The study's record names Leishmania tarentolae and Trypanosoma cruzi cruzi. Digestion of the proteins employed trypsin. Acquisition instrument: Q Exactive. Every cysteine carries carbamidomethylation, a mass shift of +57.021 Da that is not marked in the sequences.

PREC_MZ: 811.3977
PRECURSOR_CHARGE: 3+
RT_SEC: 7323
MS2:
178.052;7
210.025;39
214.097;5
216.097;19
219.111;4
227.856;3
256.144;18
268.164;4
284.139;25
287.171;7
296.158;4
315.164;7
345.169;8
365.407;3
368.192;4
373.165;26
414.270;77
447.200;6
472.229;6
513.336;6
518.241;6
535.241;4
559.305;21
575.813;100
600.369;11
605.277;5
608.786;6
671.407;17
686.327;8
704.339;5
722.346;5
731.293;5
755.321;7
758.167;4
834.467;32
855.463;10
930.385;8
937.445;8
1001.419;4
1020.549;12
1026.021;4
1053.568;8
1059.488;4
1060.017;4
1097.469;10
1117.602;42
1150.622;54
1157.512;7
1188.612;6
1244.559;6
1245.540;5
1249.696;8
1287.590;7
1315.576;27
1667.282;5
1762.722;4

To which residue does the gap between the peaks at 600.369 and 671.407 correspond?
With a residue mass of 71.037, alanine (A) matches the gap of 71.038.

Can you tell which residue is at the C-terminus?
Lysine [K].

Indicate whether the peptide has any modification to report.
No modifications to list.

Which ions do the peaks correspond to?
y4 414.270; y10 1117.602; y8 834.467; b13 1315.576; internal PW 284.139; y10++ 559.305; b3 216.097; internal PW-CO 256.144; y7 671.407; y9 1020.549; y6 600.369; b11 1097.469; b10 937.445; a4 287.171; a13 1287.590; b4 315.164; internal PWY 447.200; internal APWY 518.241; y5 513.336; b12 1244.559; b8 722.346; b8-H2O 704.339; b5-H2O 368.192; internal FA 219.111; internal PGL 268.164

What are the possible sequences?
SAGVAAQHSQCFAPWYASVPGLK
Assignment confidence: very high

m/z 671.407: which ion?
m/z 671.407 is due to y7, that is, the last 7 residues (ASVPGLK), charge 1+.

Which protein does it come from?
Pyruvate dehydrogenase E1 component subunit beta (C3747_20g79, A0A2V2XA32, Trypanosoma cruzi), residues 140 to 162 (shared; other genes: 1).